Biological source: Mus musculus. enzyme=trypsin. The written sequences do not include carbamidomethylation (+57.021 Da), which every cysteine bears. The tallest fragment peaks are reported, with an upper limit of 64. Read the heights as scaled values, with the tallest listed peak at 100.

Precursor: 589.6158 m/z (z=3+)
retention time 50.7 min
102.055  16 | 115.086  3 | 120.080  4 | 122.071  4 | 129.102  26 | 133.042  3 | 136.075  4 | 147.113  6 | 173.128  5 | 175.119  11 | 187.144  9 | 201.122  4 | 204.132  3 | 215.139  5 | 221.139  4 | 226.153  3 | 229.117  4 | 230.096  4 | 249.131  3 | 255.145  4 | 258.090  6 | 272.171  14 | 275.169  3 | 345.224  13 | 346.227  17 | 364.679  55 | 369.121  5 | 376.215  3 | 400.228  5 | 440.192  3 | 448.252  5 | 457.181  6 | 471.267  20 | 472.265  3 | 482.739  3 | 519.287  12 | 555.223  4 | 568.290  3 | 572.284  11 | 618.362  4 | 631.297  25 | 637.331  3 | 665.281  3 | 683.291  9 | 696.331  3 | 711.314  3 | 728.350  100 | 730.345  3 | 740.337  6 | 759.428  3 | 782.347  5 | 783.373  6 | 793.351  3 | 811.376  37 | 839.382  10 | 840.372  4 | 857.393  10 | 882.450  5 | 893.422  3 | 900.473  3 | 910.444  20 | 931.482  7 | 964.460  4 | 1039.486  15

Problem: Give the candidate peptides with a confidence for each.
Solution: KPGPGMN[Deamidated]GAVEPCAQPR
Conf.: 98%
Close rivals: none

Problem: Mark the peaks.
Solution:
175.12,y1
272.17,y2
400.23,y3
471.27,y4
631.30,y5
728.35,y6
364.68,y6^2
857.39,y7
226.15,b2
568.29,b6
740.34,b8
811.38,b9
910.44,b10
1039.49,b11
255.15,y2-NH3
839.38,y7-H2O
840.37,y7-NH3
893.42,b10-NH3
882.45,a10
201.12,int. VE-CO
229.12,int. VE
230.10,int. PC-CO
258.09,int. PC
440.19,int. PGPGM
555.22,int. PGPGMN[Deamidated]
102.06,immonium E
133.04,immonium C(cam)